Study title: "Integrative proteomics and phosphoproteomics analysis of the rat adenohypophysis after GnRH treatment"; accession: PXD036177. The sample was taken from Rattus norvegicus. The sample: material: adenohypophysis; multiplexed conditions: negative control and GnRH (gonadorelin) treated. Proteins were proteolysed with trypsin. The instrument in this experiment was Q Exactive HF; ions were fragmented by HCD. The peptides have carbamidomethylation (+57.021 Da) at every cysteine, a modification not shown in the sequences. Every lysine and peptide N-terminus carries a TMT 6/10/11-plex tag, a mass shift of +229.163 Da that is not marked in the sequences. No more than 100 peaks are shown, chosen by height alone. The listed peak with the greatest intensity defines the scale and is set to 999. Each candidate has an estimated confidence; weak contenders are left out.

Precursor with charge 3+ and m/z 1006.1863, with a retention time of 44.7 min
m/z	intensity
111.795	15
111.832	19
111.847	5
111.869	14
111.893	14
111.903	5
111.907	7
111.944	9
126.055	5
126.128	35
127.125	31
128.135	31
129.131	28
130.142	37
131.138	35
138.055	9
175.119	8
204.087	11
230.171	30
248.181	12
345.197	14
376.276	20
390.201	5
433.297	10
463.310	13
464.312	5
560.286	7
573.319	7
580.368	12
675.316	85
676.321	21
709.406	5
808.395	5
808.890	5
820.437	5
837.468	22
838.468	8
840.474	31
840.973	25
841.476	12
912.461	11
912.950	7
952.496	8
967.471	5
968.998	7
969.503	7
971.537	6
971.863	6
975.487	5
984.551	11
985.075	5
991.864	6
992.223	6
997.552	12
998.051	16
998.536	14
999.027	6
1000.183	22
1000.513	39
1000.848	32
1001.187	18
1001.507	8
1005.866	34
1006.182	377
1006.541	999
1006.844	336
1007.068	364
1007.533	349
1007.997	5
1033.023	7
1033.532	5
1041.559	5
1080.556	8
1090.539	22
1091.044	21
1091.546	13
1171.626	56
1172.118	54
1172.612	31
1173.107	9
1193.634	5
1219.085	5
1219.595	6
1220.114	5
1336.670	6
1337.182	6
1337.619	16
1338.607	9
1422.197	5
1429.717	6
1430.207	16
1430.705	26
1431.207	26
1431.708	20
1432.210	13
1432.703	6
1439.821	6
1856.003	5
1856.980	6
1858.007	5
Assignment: DSQDPYSSLDKELQDQEFGK, 99%
PTMs: only the fixed ones
Molecular formula: C123[13C]12H209N28[15N]3O46
Monoisotopic mass: 3015.5282 Da
Mass error: +3.0 ppm
Matched intensity: 35%
Residues whose order the peaks leave open: S2-Q3, P5-Y6, S8-D10, K11-E12
Peak identities:
1006.18: prec³⁺
675.32: b4
1171.63: y16²⁺
1172.12: y16²⁺+i
1000.51: prec-H2O³⁺+i
130.14: tag reporter
131.14: tag reporter
126.13: tag reporter
1000.85: prec-H2O³⁺+2i
840.47: y10²⁺
128.14: tag reporter
127.13: tag reporter
1172.61: y16²⁺+2i
230.17: whole tag
129.13: tag reporter
840.97: y10²⁺+i
837.47: y5
1000.18: prec-H2O³⁺
1090.54: b15²⁺
676.32: b4+i
1091.04: b15²⁺+i
376.28: y1
1001.19: prec-H2O³⁺+3i
1337.62: b10
998.05: y13²⁺
345.20: b1
1091.55: b15²⁺+2i
580.37: y3
841.48: y10²⁺+2i
912.46: b12²⁺
433.30: y2
1173.11: y16²⁺+3i
1080.56: y7
952.50: y6
838.47: y5+i
969.50: b13²⁺+i
1033.02: b14²⁺
969.00: b13²⁺
560.29: b3
1337.18: y19²⁺+i
1336.67: y19²⁺
1219.60: b17²⁺+i
1041.56: y14²⁺
1220.11: y17-H2O²⁺
1033.53: b14²⁺+i
1193.63: y8
709.41: y4
1219.09: b17²⁺
820.44: y5-NH3